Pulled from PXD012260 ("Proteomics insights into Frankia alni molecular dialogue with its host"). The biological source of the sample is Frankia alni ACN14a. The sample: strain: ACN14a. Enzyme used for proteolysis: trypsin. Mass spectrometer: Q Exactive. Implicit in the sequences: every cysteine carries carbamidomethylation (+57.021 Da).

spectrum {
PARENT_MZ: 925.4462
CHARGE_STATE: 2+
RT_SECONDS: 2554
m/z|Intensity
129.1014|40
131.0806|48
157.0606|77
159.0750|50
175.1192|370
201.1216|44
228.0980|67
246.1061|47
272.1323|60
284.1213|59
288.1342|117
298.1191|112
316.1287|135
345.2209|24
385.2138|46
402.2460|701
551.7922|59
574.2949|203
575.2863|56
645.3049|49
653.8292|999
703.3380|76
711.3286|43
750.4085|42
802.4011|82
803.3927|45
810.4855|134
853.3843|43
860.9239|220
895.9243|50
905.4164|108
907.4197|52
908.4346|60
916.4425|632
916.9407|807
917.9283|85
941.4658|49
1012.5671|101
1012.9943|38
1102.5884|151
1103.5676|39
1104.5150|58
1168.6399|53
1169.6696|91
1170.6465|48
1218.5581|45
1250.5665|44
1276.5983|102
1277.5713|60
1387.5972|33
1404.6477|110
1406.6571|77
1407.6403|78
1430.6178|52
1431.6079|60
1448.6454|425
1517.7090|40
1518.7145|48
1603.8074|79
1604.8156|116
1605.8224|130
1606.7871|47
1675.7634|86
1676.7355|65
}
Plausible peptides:
1) EWIDANYRVEGDLNR - near certain
Mods: none
Theoretical neutral mass: 1848.8755 Da
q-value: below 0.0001
Order not shown by the fragments: I3-D4, A5-R8, G11-D12, L13-N14
Peak assignments: y1 at 175.1192 | y2-NH3 at 272.1323 | a2 at 288.1342 | b2-H2O at 298.1191 | b2 at 316.1287 | y3 at 402.2460 | y5 at 574.2949 | y11^2 at 653.8292 | y6 at 703.3380 | y7 at 802.4011 | y14^2 at 860.9239 | precursor-H2O^2 at 916.4425 | precursor-NH3^2 at 916.9407 | y9-H2O at 1103.5676 | b10 at 1276.5983 | y12-NH3 at 1404.6477 | b12-NH3 at 1431.6079 | b12 at 1448.6454 | b14 at 1675.7634